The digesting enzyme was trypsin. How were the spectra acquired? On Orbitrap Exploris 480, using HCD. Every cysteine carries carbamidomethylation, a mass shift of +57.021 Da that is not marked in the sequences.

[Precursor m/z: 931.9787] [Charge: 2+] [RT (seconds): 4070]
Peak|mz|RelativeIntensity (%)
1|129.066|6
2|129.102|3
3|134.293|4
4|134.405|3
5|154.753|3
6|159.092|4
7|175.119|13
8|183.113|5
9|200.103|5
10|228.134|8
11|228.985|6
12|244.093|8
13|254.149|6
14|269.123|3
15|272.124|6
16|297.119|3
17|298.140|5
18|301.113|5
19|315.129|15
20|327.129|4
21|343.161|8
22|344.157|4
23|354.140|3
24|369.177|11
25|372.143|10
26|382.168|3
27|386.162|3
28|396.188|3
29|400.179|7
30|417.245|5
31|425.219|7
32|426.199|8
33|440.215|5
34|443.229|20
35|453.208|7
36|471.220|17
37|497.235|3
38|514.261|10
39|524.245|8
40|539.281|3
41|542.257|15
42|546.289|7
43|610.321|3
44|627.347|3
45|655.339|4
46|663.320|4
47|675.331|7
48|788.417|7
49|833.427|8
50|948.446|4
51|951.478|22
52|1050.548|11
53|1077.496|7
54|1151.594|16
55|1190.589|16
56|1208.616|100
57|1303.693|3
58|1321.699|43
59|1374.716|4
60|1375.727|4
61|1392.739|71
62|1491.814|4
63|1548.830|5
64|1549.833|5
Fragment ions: y1 175.119, y3 417.245, y4 546.289, y5 675.331, y6 788.417, y7 951.478, y8 1050.548, y9 1151.594, y10 1208.616, y11 1321.699, y12 1392.739, y13 1491.814, y14 1548.830, b2 129.066, b3 200.103, b4 315.129, b6 471.220, b7 542.257, b8 655.339, y11-H2O 1303.693, y12-H2O 1374.716, b4-H2O 297.119, b5-H2O 354.140, b6-H2O 453.208, b7-H2O 524.245, a7 514.261, a8 627.347, internal-GVA 228.134, internal-GAD 244.093, internal-DGV 272.124, internal-GADG 301.113, internal-ADGV 343.161, y12-H2O isotope 1375.727, y14 isotope 1549.833
Match: AGADGVAIGTVYIEEIER
Certainty: 0.99
Modifications: none
Molecular formula: C81H131N21O29
Mass error: +0.4 ppm
Bond coverage: 15 of 17
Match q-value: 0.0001
Order taken from the database: A1-G2, I16-E17